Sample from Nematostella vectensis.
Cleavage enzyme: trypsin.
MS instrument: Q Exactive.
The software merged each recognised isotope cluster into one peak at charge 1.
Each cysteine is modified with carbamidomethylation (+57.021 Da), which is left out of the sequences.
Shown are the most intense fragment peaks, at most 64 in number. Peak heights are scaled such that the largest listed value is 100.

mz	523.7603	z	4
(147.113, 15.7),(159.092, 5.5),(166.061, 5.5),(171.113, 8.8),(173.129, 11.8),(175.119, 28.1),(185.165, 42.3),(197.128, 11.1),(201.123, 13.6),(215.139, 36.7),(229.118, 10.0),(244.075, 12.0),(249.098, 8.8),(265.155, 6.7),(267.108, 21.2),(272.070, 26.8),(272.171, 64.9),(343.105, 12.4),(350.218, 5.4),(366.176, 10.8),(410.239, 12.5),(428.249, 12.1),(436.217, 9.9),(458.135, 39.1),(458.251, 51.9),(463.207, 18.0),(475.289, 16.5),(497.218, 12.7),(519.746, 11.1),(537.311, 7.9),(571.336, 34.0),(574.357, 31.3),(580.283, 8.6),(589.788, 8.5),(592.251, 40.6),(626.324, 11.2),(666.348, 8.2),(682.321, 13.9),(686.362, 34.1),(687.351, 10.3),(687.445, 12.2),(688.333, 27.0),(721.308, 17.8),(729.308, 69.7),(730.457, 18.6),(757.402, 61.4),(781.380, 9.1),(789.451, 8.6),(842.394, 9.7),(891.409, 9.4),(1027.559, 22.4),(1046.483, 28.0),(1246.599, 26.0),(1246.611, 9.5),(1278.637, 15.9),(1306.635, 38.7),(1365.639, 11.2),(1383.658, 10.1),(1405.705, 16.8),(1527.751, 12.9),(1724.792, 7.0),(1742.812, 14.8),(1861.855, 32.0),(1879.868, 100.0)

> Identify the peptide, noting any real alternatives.
VIHEVMHSLGFLHEQCR
Estimated probability: 99%

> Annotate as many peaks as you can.
m/z 175.12: y1
m/z 185.17: a2
m/z 350.22: b3
m/z 366.18: internal HEV
m/z 463.21: y3
m/z 497.22: internal HEVM
m/z 580.28: y9^2+
m/z 592.25: y4
m/z 729.31: y5
m/z 842.39: y6
m/z 1046.48: y8
m/z 1246.60: y10
m/z 1365.64: y11-H2O
m/z 1383.66: y11
m/z 1724.79: y14-H2O
m/z 1742.81: y14
m/z 1861.86: y15-H2O
m/z 1879.87: y15